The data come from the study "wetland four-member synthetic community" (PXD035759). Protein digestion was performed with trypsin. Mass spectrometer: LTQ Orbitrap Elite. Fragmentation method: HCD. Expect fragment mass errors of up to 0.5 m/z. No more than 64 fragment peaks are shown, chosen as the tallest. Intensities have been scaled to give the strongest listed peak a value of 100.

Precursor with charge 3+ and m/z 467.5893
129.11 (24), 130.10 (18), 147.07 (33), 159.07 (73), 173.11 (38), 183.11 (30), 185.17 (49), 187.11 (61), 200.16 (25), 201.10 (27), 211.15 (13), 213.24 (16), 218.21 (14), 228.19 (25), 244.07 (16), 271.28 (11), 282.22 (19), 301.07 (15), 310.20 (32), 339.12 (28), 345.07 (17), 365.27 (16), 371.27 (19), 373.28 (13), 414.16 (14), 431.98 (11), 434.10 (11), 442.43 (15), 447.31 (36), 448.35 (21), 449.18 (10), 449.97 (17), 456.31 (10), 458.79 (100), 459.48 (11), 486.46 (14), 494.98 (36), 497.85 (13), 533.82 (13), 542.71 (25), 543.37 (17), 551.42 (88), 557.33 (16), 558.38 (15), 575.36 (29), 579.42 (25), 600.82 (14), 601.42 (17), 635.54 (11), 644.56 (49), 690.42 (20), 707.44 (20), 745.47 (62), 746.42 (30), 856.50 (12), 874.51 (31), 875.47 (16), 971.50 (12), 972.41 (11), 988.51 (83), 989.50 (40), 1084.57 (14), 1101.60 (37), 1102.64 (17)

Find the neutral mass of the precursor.
Evaluating 3 × (m/z − 1.00728) gives 1399.746 Da.

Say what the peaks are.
{"y1 +K": 147.07, "y2 +Y": 310.20, "y3 +H": 447.31, "y4 +Q": 575.36, "y6 +GI": 745.47, "y6²⁺": 373.28, "y7 +E": 874.51, "y8 +N": 988.51, "y8²⁺": 494.98, "y9 +L": 1101.60, "y9²⁺": 551.42, "y10²⁺ +V": 600.82, "y11²⁺ +S": 644.56, "b2 +IS": 201.10, "y1-H2O": 129.11, "y4-H2O": 557.33, "y7-H2O": 856.50, "y8-NH3": 971.50, "y9-NH3": 1084.57, "y11-H2O²⁺": 635.54, "b2-H2O": 183.11, "b3-H2O": 282.22, "a2": 173.11, "y6 isotope": 746.42, "y7 isotope": 875.47, "y8 isotope": 989.50, "y9 isotope": 1102.64}

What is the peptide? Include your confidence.
ISVLNEGIQHYK (prob. 0.99)

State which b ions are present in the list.
b2.